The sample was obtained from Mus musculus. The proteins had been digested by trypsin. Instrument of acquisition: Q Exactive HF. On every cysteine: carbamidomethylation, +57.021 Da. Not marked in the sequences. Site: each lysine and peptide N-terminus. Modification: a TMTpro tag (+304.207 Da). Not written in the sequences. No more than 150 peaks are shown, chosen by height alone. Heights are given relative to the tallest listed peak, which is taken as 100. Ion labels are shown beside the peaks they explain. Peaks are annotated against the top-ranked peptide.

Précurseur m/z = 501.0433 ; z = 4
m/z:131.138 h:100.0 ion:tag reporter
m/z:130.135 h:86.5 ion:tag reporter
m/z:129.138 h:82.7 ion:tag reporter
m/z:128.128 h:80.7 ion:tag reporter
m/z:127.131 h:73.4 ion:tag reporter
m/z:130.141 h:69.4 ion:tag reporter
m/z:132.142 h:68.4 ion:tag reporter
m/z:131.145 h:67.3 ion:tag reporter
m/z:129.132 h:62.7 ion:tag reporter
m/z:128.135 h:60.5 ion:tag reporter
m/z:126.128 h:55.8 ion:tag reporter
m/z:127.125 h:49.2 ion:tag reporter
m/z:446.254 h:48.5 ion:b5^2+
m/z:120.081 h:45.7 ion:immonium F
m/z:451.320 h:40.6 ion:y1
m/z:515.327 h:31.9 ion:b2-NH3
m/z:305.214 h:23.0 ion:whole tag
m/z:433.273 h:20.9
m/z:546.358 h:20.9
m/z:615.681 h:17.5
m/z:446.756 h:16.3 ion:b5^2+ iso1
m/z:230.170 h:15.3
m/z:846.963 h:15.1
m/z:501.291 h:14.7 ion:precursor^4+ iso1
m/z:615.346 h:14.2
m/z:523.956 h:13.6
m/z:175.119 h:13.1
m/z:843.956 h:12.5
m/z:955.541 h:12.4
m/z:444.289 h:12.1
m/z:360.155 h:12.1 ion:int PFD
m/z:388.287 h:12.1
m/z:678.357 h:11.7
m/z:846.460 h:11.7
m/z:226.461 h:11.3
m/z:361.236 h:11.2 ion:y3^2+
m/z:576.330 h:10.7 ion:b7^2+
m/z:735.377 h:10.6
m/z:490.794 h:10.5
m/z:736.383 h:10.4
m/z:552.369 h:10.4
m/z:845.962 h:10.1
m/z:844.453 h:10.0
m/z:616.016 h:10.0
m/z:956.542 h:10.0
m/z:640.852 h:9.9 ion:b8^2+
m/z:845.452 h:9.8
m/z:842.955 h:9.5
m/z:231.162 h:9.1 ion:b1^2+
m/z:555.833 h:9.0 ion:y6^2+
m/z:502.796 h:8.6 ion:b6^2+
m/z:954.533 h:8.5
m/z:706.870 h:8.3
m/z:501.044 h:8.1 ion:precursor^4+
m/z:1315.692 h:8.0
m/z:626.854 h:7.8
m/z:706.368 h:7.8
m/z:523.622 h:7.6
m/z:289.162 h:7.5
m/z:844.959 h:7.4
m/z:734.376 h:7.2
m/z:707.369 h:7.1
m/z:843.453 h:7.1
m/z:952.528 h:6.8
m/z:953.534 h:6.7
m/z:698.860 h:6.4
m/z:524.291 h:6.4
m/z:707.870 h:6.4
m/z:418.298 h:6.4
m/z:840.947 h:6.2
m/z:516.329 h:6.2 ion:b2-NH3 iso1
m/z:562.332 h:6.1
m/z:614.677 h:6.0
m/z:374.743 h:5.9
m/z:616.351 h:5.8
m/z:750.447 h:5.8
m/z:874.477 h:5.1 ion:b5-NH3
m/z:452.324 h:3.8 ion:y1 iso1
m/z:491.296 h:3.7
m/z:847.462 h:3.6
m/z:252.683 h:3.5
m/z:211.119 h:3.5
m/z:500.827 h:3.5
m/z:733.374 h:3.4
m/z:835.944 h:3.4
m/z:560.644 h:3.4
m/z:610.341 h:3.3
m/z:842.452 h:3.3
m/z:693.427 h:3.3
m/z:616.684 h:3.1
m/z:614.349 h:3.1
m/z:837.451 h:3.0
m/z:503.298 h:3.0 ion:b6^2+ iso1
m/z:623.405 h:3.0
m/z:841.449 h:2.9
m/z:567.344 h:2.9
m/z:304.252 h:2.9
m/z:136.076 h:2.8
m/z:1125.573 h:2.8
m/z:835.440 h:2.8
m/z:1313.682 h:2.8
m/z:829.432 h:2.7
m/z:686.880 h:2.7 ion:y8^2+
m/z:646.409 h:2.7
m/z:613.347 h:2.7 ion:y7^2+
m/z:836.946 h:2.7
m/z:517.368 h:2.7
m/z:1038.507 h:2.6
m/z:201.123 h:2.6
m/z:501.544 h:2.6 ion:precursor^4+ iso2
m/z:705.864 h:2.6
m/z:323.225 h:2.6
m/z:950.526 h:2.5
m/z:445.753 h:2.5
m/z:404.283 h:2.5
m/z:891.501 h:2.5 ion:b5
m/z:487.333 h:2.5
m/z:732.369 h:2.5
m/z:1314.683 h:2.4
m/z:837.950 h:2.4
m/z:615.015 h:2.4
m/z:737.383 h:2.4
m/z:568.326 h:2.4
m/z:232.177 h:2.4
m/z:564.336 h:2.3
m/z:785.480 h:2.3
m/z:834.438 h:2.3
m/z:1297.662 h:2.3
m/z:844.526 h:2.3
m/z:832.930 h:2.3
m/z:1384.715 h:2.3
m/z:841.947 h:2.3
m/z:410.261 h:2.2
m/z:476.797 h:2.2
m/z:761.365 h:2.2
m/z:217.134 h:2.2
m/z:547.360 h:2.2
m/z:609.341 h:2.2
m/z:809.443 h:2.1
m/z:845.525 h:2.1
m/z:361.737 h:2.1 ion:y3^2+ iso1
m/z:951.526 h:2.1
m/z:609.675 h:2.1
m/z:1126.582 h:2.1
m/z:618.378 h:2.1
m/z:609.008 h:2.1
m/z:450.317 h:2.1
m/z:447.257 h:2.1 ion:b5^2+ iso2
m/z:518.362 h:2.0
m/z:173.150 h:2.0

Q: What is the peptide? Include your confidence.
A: RAPFDLFENRK (0.99)